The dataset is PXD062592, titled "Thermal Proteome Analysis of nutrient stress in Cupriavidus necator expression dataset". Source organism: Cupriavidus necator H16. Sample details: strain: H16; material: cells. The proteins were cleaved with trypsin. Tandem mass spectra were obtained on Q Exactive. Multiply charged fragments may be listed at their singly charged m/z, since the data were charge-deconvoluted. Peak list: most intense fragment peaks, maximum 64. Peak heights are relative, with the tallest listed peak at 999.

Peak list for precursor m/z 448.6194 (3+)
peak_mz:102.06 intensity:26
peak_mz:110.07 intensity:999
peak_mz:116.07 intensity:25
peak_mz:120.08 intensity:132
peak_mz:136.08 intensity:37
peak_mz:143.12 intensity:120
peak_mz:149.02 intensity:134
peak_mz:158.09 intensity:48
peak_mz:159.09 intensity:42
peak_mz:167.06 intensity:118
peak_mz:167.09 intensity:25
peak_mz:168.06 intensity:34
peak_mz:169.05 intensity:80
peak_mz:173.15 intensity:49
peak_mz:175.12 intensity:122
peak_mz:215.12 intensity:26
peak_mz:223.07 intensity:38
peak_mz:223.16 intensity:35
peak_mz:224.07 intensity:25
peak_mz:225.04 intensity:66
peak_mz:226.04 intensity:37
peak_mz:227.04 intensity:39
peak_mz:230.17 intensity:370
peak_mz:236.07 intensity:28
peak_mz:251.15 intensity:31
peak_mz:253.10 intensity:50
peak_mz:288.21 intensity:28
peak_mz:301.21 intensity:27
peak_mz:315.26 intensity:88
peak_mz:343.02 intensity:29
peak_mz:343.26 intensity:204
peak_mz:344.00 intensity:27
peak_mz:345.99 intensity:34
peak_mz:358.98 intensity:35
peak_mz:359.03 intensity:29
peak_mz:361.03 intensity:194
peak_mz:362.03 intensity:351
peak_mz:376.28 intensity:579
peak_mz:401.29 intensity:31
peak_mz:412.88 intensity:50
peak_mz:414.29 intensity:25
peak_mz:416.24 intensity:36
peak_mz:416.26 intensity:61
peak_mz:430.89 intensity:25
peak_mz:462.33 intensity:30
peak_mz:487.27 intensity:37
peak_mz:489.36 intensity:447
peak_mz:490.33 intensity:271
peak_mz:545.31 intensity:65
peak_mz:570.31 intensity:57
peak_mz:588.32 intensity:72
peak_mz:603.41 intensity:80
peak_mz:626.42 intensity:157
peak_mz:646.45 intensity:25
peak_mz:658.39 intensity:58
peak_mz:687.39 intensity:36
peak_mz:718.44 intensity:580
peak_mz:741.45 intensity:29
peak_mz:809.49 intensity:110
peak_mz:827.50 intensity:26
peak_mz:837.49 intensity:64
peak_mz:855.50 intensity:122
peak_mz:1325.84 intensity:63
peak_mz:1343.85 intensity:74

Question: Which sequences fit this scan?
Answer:
1. [TMT6plex]-LFIDHLK[TMT6plex], probability 99%

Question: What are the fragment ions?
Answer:
imm. H: 110.07
imm. F: 120.08
int. HL-CO: 223.16
whole tag: 230.17
int. HL: 251.15
int. DH: 253.10
a1: 315.26
b1: 343.26
y1: 376.28
a2: 462.33
y2: 489.36
b2: 490.33
b3: 603.41
y3: 626.42
b4: 718.44
y4: 741.45
a5: 827.50
b5-H2O: 837.49
b5: 855.50
prec: 1343.85

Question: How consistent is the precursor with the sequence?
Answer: That is an error of -1.1 ppm, since the calculated m/z is 448.6199.

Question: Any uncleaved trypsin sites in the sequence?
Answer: No site was missed.